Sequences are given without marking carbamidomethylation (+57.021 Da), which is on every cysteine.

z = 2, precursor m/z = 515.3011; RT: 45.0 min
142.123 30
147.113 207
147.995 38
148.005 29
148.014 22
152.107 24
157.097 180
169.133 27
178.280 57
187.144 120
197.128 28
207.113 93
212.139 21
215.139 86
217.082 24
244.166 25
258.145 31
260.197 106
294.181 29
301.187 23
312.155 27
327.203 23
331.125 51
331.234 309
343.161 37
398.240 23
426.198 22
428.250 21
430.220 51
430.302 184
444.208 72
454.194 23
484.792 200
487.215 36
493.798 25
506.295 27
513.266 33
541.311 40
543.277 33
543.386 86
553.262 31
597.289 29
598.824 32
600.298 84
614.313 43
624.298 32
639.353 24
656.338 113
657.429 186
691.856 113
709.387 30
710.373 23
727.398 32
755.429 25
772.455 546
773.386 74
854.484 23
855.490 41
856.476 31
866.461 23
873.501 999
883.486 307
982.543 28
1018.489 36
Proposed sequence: [Carbamyl]-LTDNLVALK, probability 85%
Explained intensity: 67%
Fragment assignments: {"147.11": "y1", "157.10": "b1", "217.08": "internal TD", "258.15": "b2", "260.20": "y2", "327.20": "internal NLV", "331.13": "internal TDN", "331.23": "y3", "343.16": "internal DNL", "398.24": "internal NLVA", "428.25": "y8-H2O²⁺", "430.30": "y4", "444.21": "internal TDNL", "487.22": "b4", "506.30": "precursor-H2O²⁺", "543.39": "y5", "600.30": "b5", "657.43": "y6", "755.43": "y7-NH3", "772.46": "y7", "855.49": "y8-H2O", "856.48": "y8-NH3", "866.46": "b8-NH3", "873.50": "y8", "883.49": "b8"}

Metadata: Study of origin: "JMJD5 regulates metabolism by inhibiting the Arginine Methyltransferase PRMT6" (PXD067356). Organisms in this study: Homo sapiens and Mus musculus. Experimental condition: genotype: JMJD5 catalytically dead mutant. Digestion: trypsin. The peptide ions were fragmented by HCD; the mass spectrometer was Orbitrap Fusion Lumos.